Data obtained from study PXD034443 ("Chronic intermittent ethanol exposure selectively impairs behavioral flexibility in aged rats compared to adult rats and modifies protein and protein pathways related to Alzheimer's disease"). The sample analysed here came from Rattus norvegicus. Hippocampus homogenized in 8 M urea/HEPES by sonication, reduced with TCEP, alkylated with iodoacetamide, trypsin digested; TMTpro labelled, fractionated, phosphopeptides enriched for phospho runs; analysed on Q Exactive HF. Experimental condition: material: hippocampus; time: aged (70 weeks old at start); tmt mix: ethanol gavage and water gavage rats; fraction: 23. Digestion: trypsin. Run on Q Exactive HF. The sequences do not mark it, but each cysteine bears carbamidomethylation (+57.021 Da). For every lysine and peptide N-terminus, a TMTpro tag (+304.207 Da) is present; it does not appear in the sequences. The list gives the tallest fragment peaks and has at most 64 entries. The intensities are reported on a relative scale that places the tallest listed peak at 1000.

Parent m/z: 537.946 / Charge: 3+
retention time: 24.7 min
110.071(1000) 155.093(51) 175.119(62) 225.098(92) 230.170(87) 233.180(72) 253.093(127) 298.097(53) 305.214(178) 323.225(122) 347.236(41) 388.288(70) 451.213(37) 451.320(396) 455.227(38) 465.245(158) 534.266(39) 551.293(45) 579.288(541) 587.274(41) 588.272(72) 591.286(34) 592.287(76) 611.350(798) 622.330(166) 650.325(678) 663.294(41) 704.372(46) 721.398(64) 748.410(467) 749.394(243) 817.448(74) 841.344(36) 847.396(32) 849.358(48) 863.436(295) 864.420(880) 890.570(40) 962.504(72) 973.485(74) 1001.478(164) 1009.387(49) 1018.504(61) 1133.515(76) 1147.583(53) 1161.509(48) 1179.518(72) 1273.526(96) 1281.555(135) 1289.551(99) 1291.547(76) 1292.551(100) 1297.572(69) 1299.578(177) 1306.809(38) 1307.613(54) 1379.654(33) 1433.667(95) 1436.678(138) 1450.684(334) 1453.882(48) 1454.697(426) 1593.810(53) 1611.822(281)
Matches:
- CNAVDHCK, probability 99%
PTMs: only the fixed ones | Chemical formula: C54[13C]14H112N16[15N]4O20S2 | Calculated mass: 1610.8154 Da | Share of listed intensity explained: 68% | Cleavages seen: 7 of 7 | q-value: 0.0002 | Protein: Prosaposin (Psap, P10960) | Position in protein: 542-549 | Organism: Rattus norvegicus | Precursor neutral mass: 1610.816 Da | Residues the ladder does not order: none
Labelled peaks:
- imm(H), 110.07
- int. DH-28, 225.10
- int. DH, 253.09
- int. HC, 298.10
- tag ion, 305.21
- y1, 451.32
- b1, 465.25
- a2, 551.29
- b2, 579.29
- y2, 611.35
- a3, 622.33
- b3, 650.33
- a4, 721.40
- y3, 748.41
- b4, 749.39
- b5-17, 847.40
- y4, 863.44
- b5, 864.42
- y5, 962.50
- a6, 973.49
- b6, 1001.48
- a7, 1133.52
- y7, 1147.58
- b7, 1161.51
- parent, 1611.82